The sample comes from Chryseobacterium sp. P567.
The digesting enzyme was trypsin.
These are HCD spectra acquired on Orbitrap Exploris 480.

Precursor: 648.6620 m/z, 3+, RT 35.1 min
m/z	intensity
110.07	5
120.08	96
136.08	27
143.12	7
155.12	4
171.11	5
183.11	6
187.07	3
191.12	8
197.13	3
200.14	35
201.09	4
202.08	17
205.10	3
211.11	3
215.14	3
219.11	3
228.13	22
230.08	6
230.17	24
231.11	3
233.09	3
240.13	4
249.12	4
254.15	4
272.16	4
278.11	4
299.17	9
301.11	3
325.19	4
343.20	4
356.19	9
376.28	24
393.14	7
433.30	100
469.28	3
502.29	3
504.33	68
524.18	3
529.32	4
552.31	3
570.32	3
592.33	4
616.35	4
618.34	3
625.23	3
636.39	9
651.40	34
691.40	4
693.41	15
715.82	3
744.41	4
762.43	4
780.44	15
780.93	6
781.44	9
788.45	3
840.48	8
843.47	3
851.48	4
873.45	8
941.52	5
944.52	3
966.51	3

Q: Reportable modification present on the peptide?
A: Yes. On the peptide: a TMT 6/10/11-plex tag on K16.

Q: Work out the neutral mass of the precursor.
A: Taking the proton mass 1.00728 off the m/z and then multiplying by 3 gives 1942.964 Da.

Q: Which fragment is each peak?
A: 376.28 = y1, 433.30 = y2, 504.33 = y3, 651.40 = y4, 780.44 = y5, 851.48 = y6, 966.51 = y7, 228.13 = b2, 299.17 = b3, 356.19 = b4, 469.28 = b5, 570.32 = b6, 762.43 = y5-H2O, 211.11 = b2-NH3, 552.31 = b6-H2O, 200.14 = a2, 143.12 = int. GL-CO, 171.11 = int. GL, 187.07 = int. DA, 191.12 = int. FA-CO, 197.13 = int. LT-H2O, 201.09 = int. AE, 205.10 = int. TM-CO, 215.14 = int. LT, 219.11 = int. FA, 230.08 = int. ND, 233.09 = int. TM, 254.15 = int. GLT-H2O, 272.16 = int. GLT, 278.11 = int. YN, 301.11 = int. NDA, 343.20 = int. AGLT, 393.14 = int. YND, 524.18 = int. MYND, 120.08 = imm. F, 136.08 = imm. Y, 230.17 = intact tag

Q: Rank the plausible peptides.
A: NLAGLTMYNDAEFAGK(+229.16) [confident]

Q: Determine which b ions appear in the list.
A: b2, b3, b4, b5 and b6.